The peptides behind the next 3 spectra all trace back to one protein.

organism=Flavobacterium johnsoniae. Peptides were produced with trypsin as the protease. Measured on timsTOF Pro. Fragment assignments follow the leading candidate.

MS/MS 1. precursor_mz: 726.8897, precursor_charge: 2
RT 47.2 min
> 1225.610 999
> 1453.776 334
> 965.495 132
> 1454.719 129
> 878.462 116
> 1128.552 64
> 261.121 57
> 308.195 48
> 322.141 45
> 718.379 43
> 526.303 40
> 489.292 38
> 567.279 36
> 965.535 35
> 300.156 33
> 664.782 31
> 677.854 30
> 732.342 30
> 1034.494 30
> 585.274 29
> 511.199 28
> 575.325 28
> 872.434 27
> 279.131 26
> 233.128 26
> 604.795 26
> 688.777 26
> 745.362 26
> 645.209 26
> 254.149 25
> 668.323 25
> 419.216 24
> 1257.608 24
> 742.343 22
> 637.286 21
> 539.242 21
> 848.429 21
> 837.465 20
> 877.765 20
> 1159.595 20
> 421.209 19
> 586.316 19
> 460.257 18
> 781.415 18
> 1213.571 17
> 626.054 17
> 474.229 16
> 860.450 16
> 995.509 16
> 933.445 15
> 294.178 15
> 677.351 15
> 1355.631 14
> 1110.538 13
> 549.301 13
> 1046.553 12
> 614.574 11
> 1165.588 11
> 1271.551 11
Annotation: {"294.178": "y2 +FK", "567.279": "y5 +SDA", "781.415": "y7 +TI", "878.462": "y8 +P", "965.495": "y9 +S", "1128.552": "y10 +Y", "1225.610": "y11 +P", "677.351": "y12 2+ +K", "575.325": "b5", "1159.595": "b11", "860.450": "y8-H2O", "1110.538": "y10-H2O", "604.795": "y11-NH3 2+", "308.195": "b3-NH3", "718.379": "parent-NH3 2+", "233.128": "internal PY-CO", "261.121": "internal PY"}
Likeliest peptide: VKPYSPTISDAFK [confident]

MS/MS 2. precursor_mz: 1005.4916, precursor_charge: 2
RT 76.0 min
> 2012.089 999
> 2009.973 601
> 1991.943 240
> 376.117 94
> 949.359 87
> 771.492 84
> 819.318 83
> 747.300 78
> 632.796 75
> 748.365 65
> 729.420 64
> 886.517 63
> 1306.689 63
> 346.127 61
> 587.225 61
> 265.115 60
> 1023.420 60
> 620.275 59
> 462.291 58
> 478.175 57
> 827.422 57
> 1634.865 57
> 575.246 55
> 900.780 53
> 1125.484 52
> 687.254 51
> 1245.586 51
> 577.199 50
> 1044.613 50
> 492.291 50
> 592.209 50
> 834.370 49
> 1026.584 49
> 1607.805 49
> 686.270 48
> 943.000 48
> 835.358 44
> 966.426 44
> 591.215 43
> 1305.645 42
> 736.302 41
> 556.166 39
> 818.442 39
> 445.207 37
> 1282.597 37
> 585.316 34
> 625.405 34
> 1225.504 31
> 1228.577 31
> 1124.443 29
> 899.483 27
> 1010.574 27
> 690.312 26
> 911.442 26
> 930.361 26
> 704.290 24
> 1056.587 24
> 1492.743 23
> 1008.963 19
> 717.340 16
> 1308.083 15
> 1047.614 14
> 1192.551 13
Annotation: {"462.291": "y4", "771.492": "y7 +PVI", "886.517": "y8 +D", "1044.613": "y10 +GT", "1306.689": "y12 +DF", "1634.865": "y15 +TNL", "376.117": "b3 +DMQ(+0.98)", "591.215": "b5 +TN", "704.290": "b6 +L", "819.318": "b7 +D", "1023.420": "b9 +FG", "1124.443": "b10 +T", "1026.584": "y10-H2O", "686.270": "b6-H2O", "687.254": "b6-NH3", "949.359": "b8-NH3", "2009.973": "parent"}
Likeliest peptide: DMQ(+0.98)TNLDFGTDPVITTLK [fairly confident]

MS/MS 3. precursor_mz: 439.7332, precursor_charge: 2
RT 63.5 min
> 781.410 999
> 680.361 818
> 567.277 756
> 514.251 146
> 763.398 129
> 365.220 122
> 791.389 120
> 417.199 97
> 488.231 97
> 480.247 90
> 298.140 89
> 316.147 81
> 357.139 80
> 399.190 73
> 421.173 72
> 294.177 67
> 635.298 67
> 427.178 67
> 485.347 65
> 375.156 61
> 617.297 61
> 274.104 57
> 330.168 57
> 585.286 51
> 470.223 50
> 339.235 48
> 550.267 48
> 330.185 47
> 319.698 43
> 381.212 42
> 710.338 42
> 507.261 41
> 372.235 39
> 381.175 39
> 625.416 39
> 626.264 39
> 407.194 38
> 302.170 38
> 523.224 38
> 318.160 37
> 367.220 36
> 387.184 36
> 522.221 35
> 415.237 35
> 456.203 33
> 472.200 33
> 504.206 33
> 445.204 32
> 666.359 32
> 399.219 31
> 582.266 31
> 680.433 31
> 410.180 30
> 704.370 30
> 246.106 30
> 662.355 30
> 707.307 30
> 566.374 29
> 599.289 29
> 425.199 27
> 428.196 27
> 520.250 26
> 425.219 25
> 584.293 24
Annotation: {"294.177": "y2 +FK", "365.220": "y3 +A", "480.247": "y4 +D", "567.277": "y5 +S", "680.361": "y6 +I", "781.410": "y7 +T", "399.219": "b4", "514.251": "b5 +D", "585.286": "b6 +A", "662.355": "y6-H2O", "763.398": "y7-H2O", "381.212": "b4-H2O", "274.104": "internal SDA", "298.140": "internal ISD-H2O", "302.170": "internal TIS", "316.147": "internal ISD", "387.184": "internal ISDA", "417.199": "internal TISD", "421.173": "internal SDAF"}
Likeliest peptide: PTISDAFK [confident]

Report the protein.
TonB-dependent receptor (SAMN05444388_10613, A0A1M5PR17).

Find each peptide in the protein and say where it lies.
VKPYSPTISDAFK (39-51), PTISDAFK (44-51), DMQTNLDFGTDPVITTLK (514-531).

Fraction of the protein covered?
Coverage by residue: 31 of 585 (5%).